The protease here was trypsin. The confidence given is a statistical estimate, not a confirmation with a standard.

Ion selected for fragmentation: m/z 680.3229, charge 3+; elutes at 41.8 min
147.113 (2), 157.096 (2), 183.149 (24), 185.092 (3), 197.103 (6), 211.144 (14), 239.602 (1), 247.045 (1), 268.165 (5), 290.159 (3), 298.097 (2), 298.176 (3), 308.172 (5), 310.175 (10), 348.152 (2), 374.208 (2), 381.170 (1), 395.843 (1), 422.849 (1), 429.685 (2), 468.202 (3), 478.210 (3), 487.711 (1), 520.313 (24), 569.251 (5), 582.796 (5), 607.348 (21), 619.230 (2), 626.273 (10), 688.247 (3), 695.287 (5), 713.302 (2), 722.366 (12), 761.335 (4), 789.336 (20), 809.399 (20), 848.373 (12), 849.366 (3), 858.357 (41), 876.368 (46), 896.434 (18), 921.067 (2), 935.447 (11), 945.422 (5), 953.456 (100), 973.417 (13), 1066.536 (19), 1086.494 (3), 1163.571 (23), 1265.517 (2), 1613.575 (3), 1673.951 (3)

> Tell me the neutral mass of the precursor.
Take the m/z, subtract 1.00728, multiply what remains by 3, and you get 2037.947 Da.

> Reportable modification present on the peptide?
Yes. On the peptide: carbamidomethylation on C4.

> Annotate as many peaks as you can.
y1 = 147.113 | y2 = 310.175 | y4 = 520.313 | y5 = 607.348 | y6 = 722.366 | y7 = 809.399 | y8 = 896.434 | y9 = 953.456 | y10 = 1066.536 | y11 = 1163.571 | b3 = 308.172 | b4 = 468.202 | b5 = 569.251 | b6 = 626.273 | b7 = 789.336 | b8 = 876.368 | b9 = 973.417 | b10 = 1086.494 | y9-H2O = 935.447 | b3-H2O = 290.159 | b8-H2O = 858.357 | b8-H2O²⁺ = 429.685 | b9-H2O²⁺ = 478.210 | a7 = 761.335 | a8 = 848.373 | a9 = 945.422 | SP-CO internal = 157.096 | PL-CO internal = 183.149 | SP internal = 185.092 | PL internal = 211.144 | PLG internal = 268.165 | HC(cam) internal = 298.097 | SPL internal = 298.176 | YSP internal = 348.152 | PLY internal = 374.208

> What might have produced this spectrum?
GIHC(cam)TGYSPLGSSDSPLYK
Assignment confidence: 0.99

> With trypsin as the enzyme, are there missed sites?
There are none.

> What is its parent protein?
NADP-dependent oxidoreductase domain-containing protein (SMACR_01090, A0A8S8ZGU4), residues 220 to 238.

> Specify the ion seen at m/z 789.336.
m/z 789.336, ion b7, the first 7 residues (GIHCTGY), charge 1+.

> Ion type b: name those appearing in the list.
b3, b4, b5, b6, b7, b8, b9 and b10.